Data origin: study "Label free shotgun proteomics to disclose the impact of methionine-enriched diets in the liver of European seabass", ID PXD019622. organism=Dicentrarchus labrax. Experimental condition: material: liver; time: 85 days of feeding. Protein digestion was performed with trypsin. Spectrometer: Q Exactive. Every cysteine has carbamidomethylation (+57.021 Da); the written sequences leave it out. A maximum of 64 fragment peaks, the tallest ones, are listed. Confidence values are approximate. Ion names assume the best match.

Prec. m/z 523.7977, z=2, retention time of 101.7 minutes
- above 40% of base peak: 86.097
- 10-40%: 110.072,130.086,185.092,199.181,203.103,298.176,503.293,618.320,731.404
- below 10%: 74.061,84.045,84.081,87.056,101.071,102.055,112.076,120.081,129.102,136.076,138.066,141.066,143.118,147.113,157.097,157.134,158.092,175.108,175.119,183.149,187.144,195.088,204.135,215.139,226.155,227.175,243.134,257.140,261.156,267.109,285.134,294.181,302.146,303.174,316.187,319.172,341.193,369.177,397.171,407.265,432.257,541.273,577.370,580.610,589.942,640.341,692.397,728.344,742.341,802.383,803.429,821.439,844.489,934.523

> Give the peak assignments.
{"y1+ +R": 175.119, "y3+ +SG": 319.172, "y4+ +I": 432.257, "y5+ +A": 503.293, "y6+ +D": 618.320, "y7+ +L": 731.404, "y8+ +L": 844.489, "b2+ +TT": 203.103, "b3+ +L": 316.187, "y1-NH3+": 158.092, "y3-NH3+": 302.146, "b2-H2O+": 185.092, "b3-H2O+": 298.176, "a1+": 74.061, "a2+": 175.108, "int TL-CO": 187.144, "int LL-CO": 199.181, "int TL": 215.139, "int LL": 227.175, "immonium L/I": 86.097}

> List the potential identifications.
TTLLDAISGR [99%]

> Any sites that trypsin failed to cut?
No, none.

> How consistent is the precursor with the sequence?
From the calculated m/z, 523.7957, an error of +3.9 ppm follows.